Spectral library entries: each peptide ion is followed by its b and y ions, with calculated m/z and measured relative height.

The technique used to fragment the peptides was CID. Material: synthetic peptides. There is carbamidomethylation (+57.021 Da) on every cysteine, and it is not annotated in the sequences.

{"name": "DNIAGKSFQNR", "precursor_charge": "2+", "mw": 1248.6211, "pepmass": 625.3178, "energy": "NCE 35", "peaks": [[230.077, 20, "b2+"], [289.162, 130, "y2+"], [300.161, 110, "b6++"], [417.220, 190, "y3+"], [418.722, 50, "y7++"], [454.241, 70, "y8++"], [471.220, 10, "b5+"], [538.262, 20, "b10++"], [564.289, 250, "y4+"], [567.804, 570, "y10++"], [599.315, 340, "b6+"], [651.321, 1000, "y5+"], [686.347, 80, "b7+"], [833.415, 70, "b8+"], [836.437, 20, "y7+"], [907.474, 10, "y8+"], [961.474, 100, "b9+"], [1075.517, 50, "b10+"]]}

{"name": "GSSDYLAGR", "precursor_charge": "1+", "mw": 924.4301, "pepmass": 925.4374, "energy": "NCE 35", "peaks": [[347.120, 20, "b4+"], [416.262, 40, "y4+"], [510.183, 20, "b5+"], [579.325, 1000, "y5+"], [623.267, 30, "b6+"], [694.304, 60, "b7+"], [751.326, 10, "b8+"], [868.416, 20, "y8+"]]}

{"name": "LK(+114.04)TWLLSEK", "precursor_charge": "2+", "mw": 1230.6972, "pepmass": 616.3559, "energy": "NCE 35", "peaks": [[276.155, 20, "y2+"], [356.229, 200, "b2+"], [363.187, 190, "y3+"], [438.745, 20, "y7++"], [457.277, 100, "b3+"], [476.271, 150, "y4+"], [559.814, 320, "y8++"], [589.356, 110, "y5+"], [643.356, 30, "b4+"], [756.440, 70, "b5+"], [775.435, 200, "y6+"], [869.524, 130, "b6+"], [876.483, 1000, "y7+"], [956.556, 30, "b7+"], [1085.599, 60, "b8+"], [1118.620, 20, "y8+"]]}

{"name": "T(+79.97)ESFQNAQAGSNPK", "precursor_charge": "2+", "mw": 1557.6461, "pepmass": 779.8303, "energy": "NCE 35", "peaks": [[244.166, 270, "y2+"], [311.064, 90, "b2+"], [358.208, 400, "y3+"], [398.096, 120, "b3+"], [445.241, 330, "y4+"], [502.262, 710, "y5+"], [545.164, 60, "b4+"], [573.299, 1000, "y6+"], [581.286, 240, "y11++"], [624.802, 910, "y12++"], [673.223, 140, "b5+"], [689.323, 400, "y13++"], [701.358, 720, "y7+"], [772.395, 390, "y8+"], [858.303, 120, "b7+"], [886.438, 760, "y9+"], [986.362, 130, "b8+"], [1014.496, 460, "y10+"], [1057.399, 100, "b9+"], [1114.420, 30, "b10+"], [1161.565, 370, "y11+"], [1201.452, 80, "b11+"], [1248.597, 320, "y12+"], [1315.495, 200, "b12+"]]}

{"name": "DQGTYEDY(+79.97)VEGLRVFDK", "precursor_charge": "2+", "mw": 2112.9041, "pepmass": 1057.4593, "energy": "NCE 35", "peaks": [[402.162, 10, "b4+"], [409.208, 80, "y3+"], [482.267, 40, "y8++"], [508.277, 170, "y4+"], [531.801, 40, "y9++"], [565.225, 30, "b5+"], [653.316, 40, "y10++"], [664.378, 580, "y5+"], [694.268, 120, "b6+"], [710.829, 60, "y11++"], [775.350, 50, "y12++"], [777.462, 150, "y6+"], [803.825, 110, "b13++"], [809.295, 230, "b7+"], [834.483, 790, "y7+"], [853.359, 200, "b14++"], [856.882, 330, "y13++"], [907.406, 270, "y14++"], [926.893, 480, "b15++"], [935.917, 1000, "y15++"], [963.526, 400, "y8+"], [984.407, 540, "b16++"], [999.946, 790, "y16++"], [1052.324, 20, "b8+"], [1062.594, 110, "y9+"], [1151.393, 150, "b9+"], [1280.435, 220, "b10+"], [1305.624, 410, "y10+"], [1337.457, 70, "b11+"], [1420.651, 230, "y11+"], [1450.541, 170, "b12+"], [1549.693, 100, "y12+"], [1606.642, 150, "b13+"], [1705.711, 100, "b14+"], [1712.757, 90, "y13+"], [1813.804, 20, "y14+"], [1852.779, 70, "b15+"], [1870.826, 60, "y15+"], [1967.806, 70, "b16+"]]}